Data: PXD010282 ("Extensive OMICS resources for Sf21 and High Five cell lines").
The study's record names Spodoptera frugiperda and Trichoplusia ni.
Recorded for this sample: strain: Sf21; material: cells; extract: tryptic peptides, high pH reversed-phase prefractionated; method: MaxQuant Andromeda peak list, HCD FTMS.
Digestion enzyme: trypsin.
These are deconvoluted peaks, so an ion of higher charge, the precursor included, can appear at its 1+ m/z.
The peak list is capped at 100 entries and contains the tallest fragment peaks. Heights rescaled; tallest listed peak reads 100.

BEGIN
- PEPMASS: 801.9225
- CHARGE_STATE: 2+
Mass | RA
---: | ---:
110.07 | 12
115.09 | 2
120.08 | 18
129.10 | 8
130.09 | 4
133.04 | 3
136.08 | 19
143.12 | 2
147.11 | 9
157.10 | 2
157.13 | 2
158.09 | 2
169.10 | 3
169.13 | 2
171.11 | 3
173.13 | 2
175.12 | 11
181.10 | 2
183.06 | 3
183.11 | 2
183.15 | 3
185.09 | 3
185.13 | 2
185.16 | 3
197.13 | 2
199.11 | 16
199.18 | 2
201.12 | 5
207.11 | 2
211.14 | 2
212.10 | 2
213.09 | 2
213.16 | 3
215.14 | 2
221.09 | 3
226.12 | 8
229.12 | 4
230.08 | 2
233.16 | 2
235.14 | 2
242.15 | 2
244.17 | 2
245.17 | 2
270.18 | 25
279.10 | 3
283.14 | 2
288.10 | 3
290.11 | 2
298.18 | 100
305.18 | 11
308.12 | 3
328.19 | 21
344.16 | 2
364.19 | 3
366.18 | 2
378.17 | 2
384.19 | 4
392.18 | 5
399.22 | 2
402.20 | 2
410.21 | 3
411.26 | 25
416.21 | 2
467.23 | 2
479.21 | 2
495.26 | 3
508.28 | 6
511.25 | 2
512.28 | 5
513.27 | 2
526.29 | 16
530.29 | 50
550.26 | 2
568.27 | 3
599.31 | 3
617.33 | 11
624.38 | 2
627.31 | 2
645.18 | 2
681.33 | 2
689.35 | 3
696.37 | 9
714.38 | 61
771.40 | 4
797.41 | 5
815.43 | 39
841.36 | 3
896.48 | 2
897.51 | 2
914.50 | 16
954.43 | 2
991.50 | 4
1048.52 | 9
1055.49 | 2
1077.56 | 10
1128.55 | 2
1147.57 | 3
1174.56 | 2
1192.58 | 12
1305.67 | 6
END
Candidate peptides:
  (+27.99)-VAVLDYVTPSPQGTK: highly likely, 85%
Calculated mass: 1601.8301 Da; Precursor error: +0.2 ppm; Bond coverage: 11 of 14; Precursor neutral mass: 1601.830 Da
Peaks accounted for:
  298.18 b3
  714.38 y7
  530.29 y5
  815.43 y8
  270.18 a3
  411.26 b4
  328.19 internal VLD
  136.08 Y immonium
  526.29 b5
  914.50 y9
  199.11 b2
  1192.58 y11
  617.33 y6
  305.18 y3
  1077.56 y10
  147.11 y1
  696.37 y7-H2O
  129.10 y1-H2O
  226.12 internal PQ
  1305.67 y12
  508.28 b5-H2O
  797.41 y8-H2O
  201.12 internal VT
  512.28 y5-H2O
  392.18 internal LDY
  130.09 y1-NH3
  229.12 internal LD
  384.19 internal PQGT
  689.35 b6
  364.19 internal YVT
  185.16 internal VL-CO
  568.27 internal PSPQGT
  171.11 a2
  410.21 internal PSPQ
  213.16 internal VL
  599.31 y6-H2O
  279.10 internal DY
  185.09 internal PS
  283.14 internal PQG
  399.22 internal AVLD
  479.21 internal DYVT
  183.11 internal VT-H2O
  378.17 internal DYV
  467.23 internal PSPQG
  416.21 y4-NH3
  173.13 internal VT-CO
  181.10 b2-H2O
  157.10 internal PS-CO
  896.48 y9-H2O